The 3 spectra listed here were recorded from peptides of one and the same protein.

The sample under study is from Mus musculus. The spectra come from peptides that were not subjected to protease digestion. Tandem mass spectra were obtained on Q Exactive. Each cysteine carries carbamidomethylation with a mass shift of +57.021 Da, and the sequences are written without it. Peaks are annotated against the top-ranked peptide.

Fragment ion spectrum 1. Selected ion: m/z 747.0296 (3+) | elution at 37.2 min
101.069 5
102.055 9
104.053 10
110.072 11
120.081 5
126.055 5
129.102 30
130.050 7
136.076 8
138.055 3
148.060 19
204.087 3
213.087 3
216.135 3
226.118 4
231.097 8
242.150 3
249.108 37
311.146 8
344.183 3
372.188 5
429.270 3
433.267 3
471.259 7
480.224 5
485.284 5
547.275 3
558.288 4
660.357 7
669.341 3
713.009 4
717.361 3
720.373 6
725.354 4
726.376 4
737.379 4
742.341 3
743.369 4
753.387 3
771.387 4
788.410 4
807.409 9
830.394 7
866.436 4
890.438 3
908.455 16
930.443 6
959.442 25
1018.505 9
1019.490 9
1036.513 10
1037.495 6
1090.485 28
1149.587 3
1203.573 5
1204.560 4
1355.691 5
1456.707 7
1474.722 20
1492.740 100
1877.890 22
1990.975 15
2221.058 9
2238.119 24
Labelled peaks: 249.108 (y2); 1090.485 (b10); 959.442 (b9); 1877.890 (b17); 148.060 (y1); 908.455 (y8); 1990.975 (b18); 104.053 (M immonium); 1036.513 (y9); 1018.505 (y9-H2O); 807.409 (y7); 1019.490 (y9-NH3); 102.055 (E immonium); 231.097 (y2-H2O); 130.050 (y1-H2O); 830.394 (b8); 471.259 (b4); 720.373 (y6); 930.443 (b17-H2O²⁺); 1203.573 (b11); 101.069 (Q immonium); 372.188 (b3); 480.224 (b9²⁺); 226.118 (b2-NH3); 558.288 (b5); 890.438 (y8-H2O); 242.150 (int(IQ)); 742.341 (b7-NH3); 344.183 (y3-H2O); 216.135 (int(SK))
Best candidate: NKEVSSNAEMIQTSKTEITE - 0.98

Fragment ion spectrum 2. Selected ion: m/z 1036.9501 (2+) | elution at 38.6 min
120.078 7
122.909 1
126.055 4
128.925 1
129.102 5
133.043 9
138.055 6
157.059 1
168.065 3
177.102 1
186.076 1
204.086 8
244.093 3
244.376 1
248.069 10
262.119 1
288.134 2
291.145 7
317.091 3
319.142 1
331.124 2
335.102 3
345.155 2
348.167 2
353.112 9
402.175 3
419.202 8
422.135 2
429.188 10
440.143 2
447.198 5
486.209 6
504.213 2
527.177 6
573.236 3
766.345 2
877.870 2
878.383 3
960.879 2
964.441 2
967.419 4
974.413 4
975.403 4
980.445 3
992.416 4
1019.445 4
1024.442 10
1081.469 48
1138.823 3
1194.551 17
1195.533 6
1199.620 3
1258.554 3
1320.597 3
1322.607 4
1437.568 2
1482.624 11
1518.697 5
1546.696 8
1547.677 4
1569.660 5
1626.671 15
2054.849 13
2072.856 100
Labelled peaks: 1081.469 (y11); 1194.551 (y12); 1626.671 (y16); 1482.624 (y14); 429.188 (b6-H2O); 248.069 (int(SC)); 1024.442 (y10); 133.043 (C(cam) immonium); 353.112 (y3); 1546.696 (b17); 419.202 (a6); 291.145 (a4); 120.078 (F immonium); 486.209 (b7-H2O); 527.177 (y5); 447.198 (b6); 1569.660 (y15); 967.419 (y9); 1322.607 (y13); 992.416 (b11); 974.413 (b11-H2O); 975.403 (b11-NH3); 335.102 (y3-H2O); 402.175 (int(CQL)); 573.236 (b8-H2O); 422.135 (y4-H2O); 504.213 (b7); 440.143 (y4); 877.870 (y18²⁺); 262.119 (int(GGF)); 319.142 (b4)
Best candidate: GGGFGAGSCQLGGGRNISSCSS - 0.99

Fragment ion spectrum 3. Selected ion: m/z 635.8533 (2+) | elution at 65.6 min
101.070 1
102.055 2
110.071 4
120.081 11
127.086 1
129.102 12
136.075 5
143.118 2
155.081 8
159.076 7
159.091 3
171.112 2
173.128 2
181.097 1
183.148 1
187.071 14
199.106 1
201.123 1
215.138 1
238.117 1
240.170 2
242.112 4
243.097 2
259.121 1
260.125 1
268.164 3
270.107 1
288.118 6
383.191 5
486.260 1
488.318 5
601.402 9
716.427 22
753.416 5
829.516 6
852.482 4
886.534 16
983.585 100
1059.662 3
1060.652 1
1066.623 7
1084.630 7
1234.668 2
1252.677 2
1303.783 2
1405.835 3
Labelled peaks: 983.585 (y9); 716.427 (y6); 886.534 (y8); 187.071 (b2); 601.402 (y5); 155.081 (int(PG)); 1066.623 (y10-H2O); 1084.630 (y10); 159.076 (a2); 829.516 (y7); 288.118 (b3); 488.318 (y4); 383.191 (int(PGID)); 268.164 (int(PGI)); 171.112 (int(GI)); 143.118 (int(GI-CO)); 127.086 (int(PG-CO)); 270.107 (b3-H2O); 181.097 (int(TP-H2O)); 215.138 (int(LT)); 199.106 (int(TP)); 260.125 (a3)
Best candidate: DATPGIDLTRVL - 0.99

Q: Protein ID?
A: Keratin, type I cytoskeletal 13 (Krt13, P08730).

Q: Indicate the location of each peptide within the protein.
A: GGGFGAGSCQLGGGRNISSCSS (13-34), DATPGIDLTRVL (255-266), NKEVSSNAEMIQTSKTEITE (296-315).

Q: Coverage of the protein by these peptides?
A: 12% (54 of 437 residues).